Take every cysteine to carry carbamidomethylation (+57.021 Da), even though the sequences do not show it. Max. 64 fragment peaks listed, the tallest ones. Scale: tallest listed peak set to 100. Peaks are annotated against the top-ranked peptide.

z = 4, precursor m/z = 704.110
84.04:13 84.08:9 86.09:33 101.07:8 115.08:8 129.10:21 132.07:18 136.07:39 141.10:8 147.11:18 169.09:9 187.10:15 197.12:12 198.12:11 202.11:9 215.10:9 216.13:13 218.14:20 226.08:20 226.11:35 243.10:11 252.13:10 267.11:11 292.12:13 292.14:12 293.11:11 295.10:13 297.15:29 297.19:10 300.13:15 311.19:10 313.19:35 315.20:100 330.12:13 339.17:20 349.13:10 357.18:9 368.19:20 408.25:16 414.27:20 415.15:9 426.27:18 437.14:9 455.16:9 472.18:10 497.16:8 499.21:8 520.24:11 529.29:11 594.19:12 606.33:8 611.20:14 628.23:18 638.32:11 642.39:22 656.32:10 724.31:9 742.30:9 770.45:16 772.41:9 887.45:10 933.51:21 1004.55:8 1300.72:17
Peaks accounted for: y3 (315.20) | y4 (414.27) | y5 (529.29) | y6 (642.39) | y7 (770.45) | y8 (933.51) | y9 (1004.55) | b3 (300.13) | b5 (472.18) | y2-NH3++ (101.07) | y6-NH3++ (313.19) | b5-NH3 (455.16) | b7-H2O (628.23) | b8-NH3 (742.30) | int QID (357.18) | int DDPS (415.15)
Rank 1: NQGGDSSIVDDPSKLPQAAYQIDVPAK
Confidence in the match: 90%
Modifications: none
Elemental formula: C121H193N33O44
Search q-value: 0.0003
Protein's organism: Bacillus subtilis
Residues whose order the peaks leave open: N1-G3, G4-D5, S6-A18, P25-K27

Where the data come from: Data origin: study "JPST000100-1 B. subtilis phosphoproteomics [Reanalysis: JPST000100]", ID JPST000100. The specimen is from Bacillus subtilis. Recorded for this sample: extract: phosphopeptide enrichment. Peptides were produced with trypsin as the protease. The measurements were made on TripleTOF 5600.